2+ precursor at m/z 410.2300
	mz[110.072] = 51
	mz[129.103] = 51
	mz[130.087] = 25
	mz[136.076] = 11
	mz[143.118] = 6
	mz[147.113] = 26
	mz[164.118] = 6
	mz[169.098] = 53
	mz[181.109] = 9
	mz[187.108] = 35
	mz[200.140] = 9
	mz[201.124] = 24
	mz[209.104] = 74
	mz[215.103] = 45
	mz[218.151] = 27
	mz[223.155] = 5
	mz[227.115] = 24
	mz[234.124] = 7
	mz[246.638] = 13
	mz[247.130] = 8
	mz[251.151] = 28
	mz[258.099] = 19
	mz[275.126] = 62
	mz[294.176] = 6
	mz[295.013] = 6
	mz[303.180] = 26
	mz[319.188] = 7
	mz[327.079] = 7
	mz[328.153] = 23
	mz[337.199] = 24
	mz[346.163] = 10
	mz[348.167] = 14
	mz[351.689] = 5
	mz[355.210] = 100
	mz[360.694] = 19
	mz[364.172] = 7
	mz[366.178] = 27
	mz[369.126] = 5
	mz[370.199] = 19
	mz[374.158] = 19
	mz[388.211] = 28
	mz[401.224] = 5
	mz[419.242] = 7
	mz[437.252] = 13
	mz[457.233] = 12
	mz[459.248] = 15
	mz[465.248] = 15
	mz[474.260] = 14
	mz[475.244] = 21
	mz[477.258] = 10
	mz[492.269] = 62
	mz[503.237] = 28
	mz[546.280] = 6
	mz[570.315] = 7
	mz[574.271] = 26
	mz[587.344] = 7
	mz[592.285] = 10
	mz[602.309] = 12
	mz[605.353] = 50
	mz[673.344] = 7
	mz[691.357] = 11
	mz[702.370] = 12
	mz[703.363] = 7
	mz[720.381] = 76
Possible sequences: {"VDLHHAK": "very high, 99%"}
Modifications: none
Calculated mass: 818.4399 Da
Mass error: +6.8 ppm
Share of listed intensity explained: 76%
Fragment ions: y1+ +K at 147.113, y2+ +A at 218.151, y3+ +H at 355.210, y4+ +H at 492.269, y4++ at 246.638, y5+ +L at 605.353, y5++ at 303.180, y6+ +D at 720.381, y6++ at 360.694, b2+ +VD at 215.103, b4+ +LH at 465.248, b5+ +H at 602.309, b6+ +A at 673.344, y1-H2O+ at 129.103, y1-NH3+ at 130.087, y2-H2O+ at 200.140, y2-NH3+ at 201.124, y3-H2O+ at 337.199, y4-H2O+ at 474.260, y4-NH3+ at 475.244, y6-H2O+ at 702.370, y6-H2O++ at 351.689, a2+ at 187.108, a4+ at 437.252, precursor-H2O++ at 401.224, HA-CO internal at 181.109, HA internal at 209.104, LH-CO internal at 223.155, HH-CO internal at 247.130, LH internal at 251.151, HH internal at 275.126, HHA internal at 346.163, DLH internal at 366.178, LHH internal at 388.211, LHHA internal at 459.248, DLHH internal at 503.237, H immonium at 110.072

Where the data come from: Sample: Homo sapiens. Fragmentation method: HCD.